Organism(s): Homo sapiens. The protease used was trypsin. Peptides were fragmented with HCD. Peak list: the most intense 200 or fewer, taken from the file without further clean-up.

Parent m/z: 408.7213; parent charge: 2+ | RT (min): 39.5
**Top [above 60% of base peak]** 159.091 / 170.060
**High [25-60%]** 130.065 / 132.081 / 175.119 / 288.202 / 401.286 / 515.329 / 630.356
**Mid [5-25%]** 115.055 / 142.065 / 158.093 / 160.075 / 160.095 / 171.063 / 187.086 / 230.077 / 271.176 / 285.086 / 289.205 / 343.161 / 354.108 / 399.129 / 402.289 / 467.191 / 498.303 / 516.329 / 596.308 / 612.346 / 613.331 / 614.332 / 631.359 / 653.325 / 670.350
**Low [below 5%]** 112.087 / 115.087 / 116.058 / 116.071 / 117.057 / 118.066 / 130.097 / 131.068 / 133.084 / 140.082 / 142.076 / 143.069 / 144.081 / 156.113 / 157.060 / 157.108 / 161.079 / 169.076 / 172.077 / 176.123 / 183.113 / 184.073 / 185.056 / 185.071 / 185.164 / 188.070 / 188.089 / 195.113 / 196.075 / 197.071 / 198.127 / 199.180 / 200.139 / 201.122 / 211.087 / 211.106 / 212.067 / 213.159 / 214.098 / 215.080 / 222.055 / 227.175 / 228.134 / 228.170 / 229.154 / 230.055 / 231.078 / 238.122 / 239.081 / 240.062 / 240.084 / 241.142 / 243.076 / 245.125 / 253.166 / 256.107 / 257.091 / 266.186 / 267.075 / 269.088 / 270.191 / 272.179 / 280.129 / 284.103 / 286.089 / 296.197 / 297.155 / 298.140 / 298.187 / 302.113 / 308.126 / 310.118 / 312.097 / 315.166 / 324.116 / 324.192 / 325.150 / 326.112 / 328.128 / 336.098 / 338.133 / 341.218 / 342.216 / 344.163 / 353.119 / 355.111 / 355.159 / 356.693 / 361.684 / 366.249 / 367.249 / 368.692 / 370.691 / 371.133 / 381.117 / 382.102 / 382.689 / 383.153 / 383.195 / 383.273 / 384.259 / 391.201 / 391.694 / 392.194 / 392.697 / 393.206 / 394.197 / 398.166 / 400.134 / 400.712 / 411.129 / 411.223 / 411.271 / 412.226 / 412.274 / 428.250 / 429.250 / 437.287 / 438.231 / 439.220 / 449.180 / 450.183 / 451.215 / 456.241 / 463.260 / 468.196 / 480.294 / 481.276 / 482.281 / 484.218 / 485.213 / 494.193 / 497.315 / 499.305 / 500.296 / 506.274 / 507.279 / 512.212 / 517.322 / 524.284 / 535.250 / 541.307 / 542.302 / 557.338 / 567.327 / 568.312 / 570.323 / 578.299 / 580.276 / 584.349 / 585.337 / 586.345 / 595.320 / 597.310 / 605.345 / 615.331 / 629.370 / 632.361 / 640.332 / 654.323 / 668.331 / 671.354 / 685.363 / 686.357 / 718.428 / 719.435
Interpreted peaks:
immonium W 159.091
y5 630.356
y1 175.119
y4 515.329
y2 288.202
y3 401.286
y5-NH3 613.331
b3-NH3 399.129
y5+i 631.359
y4+i 516.329
y4-NH3 498.303
b2-NH3 285.086
y2-NH3 271.176
y5-NH3+i 614.332
immonium W+i 160.095
int(N(+0.98)N) 230.077
y1-NH3 158.093
y3+i 402.289
int(N(+0.98)NL) 343.161
y2+i 289.205
b2-H2O 284.103
y4-NH3+i 499.305
b3-NH3+i 400.134
y1+i 176.123
y3-NH3 384.259
int(LL-CO) 199.180
y5+2i 632.361
y5-NH3+2i 615.331
b2-NH3+i 286.089
immonium R-NH3 112.087
y1-H2O 157.108
int(NLL) 341.218
int(NL-CO) 200.139
int(LL) 227.175
int(NL) 228.134
y2-NH3+i 272.179
b4-NH3 512.212
int(N(+0.98)NL)+i 344.163
y2-H2O 270.191
b2 302.113
int(N(+0.98)NLL) 456.241
int(N(+0.98)N)+i 231.078
y3-H2O 383.273
y4-H2O 497.315
Rank 1: WN(+0.98)NLLR
Reliability: confident
PTMs: deamidation on N2
Elemental formula: C37H57N11O10
Monoisotopic mass: 815.4290 Da
Bond coverage: 5 of 5
From protein: Kallistatin (SERPINA4, P29622)